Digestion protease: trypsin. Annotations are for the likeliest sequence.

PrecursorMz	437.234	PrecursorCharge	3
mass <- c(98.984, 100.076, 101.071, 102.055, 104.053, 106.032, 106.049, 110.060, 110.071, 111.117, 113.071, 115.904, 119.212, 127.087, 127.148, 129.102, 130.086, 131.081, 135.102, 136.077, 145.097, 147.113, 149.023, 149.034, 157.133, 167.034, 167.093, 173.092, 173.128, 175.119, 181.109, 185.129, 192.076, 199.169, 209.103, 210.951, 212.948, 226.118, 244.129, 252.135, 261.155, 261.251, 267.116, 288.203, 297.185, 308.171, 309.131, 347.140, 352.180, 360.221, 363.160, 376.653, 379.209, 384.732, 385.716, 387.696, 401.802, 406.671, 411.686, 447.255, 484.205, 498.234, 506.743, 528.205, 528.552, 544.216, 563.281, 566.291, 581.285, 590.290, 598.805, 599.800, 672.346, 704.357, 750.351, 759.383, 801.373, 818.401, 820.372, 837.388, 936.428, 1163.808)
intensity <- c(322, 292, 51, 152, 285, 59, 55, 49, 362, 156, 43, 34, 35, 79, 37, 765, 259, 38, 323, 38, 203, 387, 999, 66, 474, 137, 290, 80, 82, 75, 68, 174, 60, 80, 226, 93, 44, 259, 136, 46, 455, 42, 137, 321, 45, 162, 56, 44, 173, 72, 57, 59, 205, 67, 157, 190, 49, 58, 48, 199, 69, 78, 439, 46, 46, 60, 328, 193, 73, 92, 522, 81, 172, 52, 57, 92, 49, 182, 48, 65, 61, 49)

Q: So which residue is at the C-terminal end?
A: That is lysine (K).

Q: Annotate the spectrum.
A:
* 101.071 = immonium Q
* 102.055 = immonium E
* 110.071 = immonium H
* 129.102 = y1-H2O
* 130.086 = y1-NH3
* 131.081 = y2 2+
* 147.113 = y1
* 157.133 = a2
* 185.129 = b2
* 244.129 = y2-NH3
* 261.155 = y2
* 360.221 = y3
* 379.209 = int ALH(+57.02)
* 447.255 = y4
* 498.234 = y8-NH3 2+
* 506.743 = y8 2+
* 563.281 = y9 2+
* 590.290 = y10-NH3 2+
* 598.805 = y10 2+
* 704.357 = y6
* 801.373 = y7-NH3
* 818.401 = y7

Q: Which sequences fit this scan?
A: IALH(+57.02)NQESVNK
ID confidence: fairly confident
Next best: none close

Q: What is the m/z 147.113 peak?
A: m/z 147.113 is y1: the last residue (K), charge 1+.

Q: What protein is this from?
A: site-specific DNA-methyltransferase (adenine-specific) (EC518_01845, A0A438XZ86, Helicobacter pylori), residues 228 to 238 (shared; other genes: 1).